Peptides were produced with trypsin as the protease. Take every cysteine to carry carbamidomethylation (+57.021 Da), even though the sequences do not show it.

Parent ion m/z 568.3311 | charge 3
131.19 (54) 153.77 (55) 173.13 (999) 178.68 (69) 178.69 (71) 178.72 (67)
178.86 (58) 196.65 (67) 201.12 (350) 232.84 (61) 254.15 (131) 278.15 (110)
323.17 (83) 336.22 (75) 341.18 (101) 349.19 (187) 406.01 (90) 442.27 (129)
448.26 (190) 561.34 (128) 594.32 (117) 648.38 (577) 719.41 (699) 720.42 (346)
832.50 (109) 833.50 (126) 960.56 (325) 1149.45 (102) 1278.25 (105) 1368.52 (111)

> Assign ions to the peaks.
173.13 (a2), 201.12 (b2), 254.15 (b3-H2O), 278.15 (y2), 341.18 (b4-H2O), 349.19 (y3), 448.26 (y4), 561.34 (y5), 648.38 (y6), 719.41 (y7), 832.50 (y8), 960.56 (y10)

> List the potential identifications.
SLASVTAIGAIASLVAMK (near certain)

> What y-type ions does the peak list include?
y2, y3, y4, y5, y6, y7, y8 and y10.

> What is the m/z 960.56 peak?
At m/z 960.56: y10, corresponding to the last 10 residues (GAIASLVAMK), charge 1+.

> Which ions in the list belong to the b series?
b2.

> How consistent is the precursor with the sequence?
Calculated m/z: 568.3306; error: +0.9 ppm.